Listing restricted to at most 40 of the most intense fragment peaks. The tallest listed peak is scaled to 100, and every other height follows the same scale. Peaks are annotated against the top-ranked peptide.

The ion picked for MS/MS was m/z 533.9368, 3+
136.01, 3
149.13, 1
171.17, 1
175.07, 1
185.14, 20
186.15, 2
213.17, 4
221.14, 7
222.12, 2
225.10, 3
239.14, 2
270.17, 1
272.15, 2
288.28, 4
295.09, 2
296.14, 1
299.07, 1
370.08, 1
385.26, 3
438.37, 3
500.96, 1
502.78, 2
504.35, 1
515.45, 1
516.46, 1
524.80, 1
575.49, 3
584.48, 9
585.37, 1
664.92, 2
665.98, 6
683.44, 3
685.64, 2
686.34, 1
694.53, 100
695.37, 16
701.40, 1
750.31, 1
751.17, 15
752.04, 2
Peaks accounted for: 288.28: y4++ | 584.48: y9++ | 665.98: y10++ | 694.53: y11++ | 751.17: y12++ | 213.17: b2+ | 664.92: b11++ | 185.14: a2+ | 136.01: immonium Y
Best candidate: VIGYYEANDRFPR [high]
Modified residues: none | Error: +2.8 ppm | Backbone bonds with an ion: 6 of 12 | Measured neutral mass: 1598.789 Da | Residues the ladder does not order: Y5-D9, R10-F11, P12-R13

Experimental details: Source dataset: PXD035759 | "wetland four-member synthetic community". Conditions of this sample: organism: Ruminiclostridium cellulolyticum + Desulfovibrio vulgaris + Methanospirillum hungatei + Methanosaeta concilii; strain: H10 + Hildenborough + JF-1 + GP6; material: cells (quad-culture cell pellet); medium: modified VM medium with 10 g/L cellulose. Proteins were subjected to digestion with trypsin. MS instrument: LTQ Orbitrap Elite | fragmentation: HCD. Fragment masses are of low resolution, good to about 0.5 m/z.